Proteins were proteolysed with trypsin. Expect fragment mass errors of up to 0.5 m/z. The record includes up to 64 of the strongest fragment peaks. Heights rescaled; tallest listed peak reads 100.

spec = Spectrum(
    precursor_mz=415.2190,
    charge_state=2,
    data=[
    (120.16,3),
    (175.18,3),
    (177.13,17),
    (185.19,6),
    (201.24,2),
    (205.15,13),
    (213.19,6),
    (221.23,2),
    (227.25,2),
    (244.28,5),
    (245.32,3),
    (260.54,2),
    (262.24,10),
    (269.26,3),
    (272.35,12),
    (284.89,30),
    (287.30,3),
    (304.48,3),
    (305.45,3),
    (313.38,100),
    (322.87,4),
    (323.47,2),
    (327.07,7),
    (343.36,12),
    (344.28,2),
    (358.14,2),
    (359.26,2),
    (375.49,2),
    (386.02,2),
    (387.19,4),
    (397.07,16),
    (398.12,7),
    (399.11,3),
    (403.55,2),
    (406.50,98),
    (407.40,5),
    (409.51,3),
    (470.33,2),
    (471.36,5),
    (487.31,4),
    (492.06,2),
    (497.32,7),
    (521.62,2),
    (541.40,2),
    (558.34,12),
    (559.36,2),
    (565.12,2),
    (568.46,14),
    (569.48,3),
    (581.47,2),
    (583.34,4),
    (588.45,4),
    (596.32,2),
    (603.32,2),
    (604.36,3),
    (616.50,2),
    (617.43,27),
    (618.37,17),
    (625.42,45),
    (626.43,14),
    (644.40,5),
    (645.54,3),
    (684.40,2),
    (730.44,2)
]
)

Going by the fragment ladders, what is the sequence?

Given a precursor m/z of 415.2190 and a charge of 2+, the neutral mass equals 828.423 Da.

y ladder from the C-terminus, baseline water + proton = 19.018:
y1 175.18: +156.16 = R
y2 272.35: +97.17 = P
y3 343.36: +71.01 = A
y4 471.36: +128.00 = K/Q
y5 568.46: +97.10 = P
y6 625.42: +56.96 = G
The whole peptide (MH+) lies 204.01 above the last y ion, matching a gap (could be C + T, or F + G, or G + M(+15.99), in either order)

b ladder, read from the N-terminal end, beginning with a proton (1.007):
b2 205.15: +204.14 = a gap (could be C + T, or F + G, or G + M(+15.99), in either order)
b3 262.24: +57.09 = G
b4 359.26: +97.02 = P
b5 487.31: +128.05 = K/Q
b6 558.34: +71.03 = A
The whole peptide (MH+ - H2O) lies 253.08 above the last b ion, matching a gap (could be P + R, in either order)

Reading, N- to C-terminus: [204.14 Da]GP(K/Q)APR (unresolved stretches are given as masses).

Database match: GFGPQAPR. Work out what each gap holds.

- GF: calculated 204.090, observed 204.14
The whole peptide comes to 828.424 Da, against 828.423 measured.

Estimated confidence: 0.99
Peak assignments: 120.16 F immonium | 175.18 y1 | 177.13 a2 | 205.15 b2 | 244.28 b3-H2O | 262.24 b3 | 272.35 y2 | 284.89 y5++ | 313.38 y6++ | 343.36 y3 | 359.26 b4 | 406.50 precursor-H2O++ | 471.36 y4 | 487.31 b5 | 541.40 b6-NH3 | 558.34 b6 | 559.36 b6 M+1 | 568.46 y5 | 569.48 y5 M+1 | 625.42 y6 | 626.43 y6 M+1